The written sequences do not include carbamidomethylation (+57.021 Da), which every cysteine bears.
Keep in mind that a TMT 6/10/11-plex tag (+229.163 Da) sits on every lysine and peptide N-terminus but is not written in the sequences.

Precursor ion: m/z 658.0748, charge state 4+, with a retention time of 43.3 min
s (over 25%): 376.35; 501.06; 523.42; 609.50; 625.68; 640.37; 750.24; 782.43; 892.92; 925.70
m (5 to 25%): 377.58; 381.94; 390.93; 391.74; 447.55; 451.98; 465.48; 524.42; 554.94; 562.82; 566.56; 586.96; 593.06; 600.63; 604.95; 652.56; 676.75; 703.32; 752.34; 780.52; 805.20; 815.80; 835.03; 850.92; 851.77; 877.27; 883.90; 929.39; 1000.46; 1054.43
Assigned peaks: 376.35: y1; 523.42: y2; 652.56: y3; 780.52: y4; 390.93: y4++; 447.55: y5++; 554.94: y7++; 676.75: y9++; 750.24: y10++; 815.80: y11++; 850.92: y12++; 782.43: b5; 929.39: b6; 465.48: b6++; 1000.46: b7; 501.06: b7++; 566.56: b8++; 805.20: b12++; 925.70: b14++; 752.34: b11-H2O++; 524.42: y2 13C
Best hit: ATS[+79.9663]NVFAMFDQSQIQEFK [fair, 75%]; AT[+79.9663]SNVFAMFDQSQIQEFK [speculative, 20%]

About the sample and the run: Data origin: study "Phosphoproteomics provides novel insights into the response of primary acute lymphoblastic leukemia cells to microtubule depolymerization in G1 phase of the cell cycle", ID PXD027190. In terms of species, the sample is from Homo sapiens. Enzyme used for proteolysis: trypsin. MS used: Orbitrap Fusion Lumos. Low-resolution MS/MS; allow 0.5 m/z on fragment masses.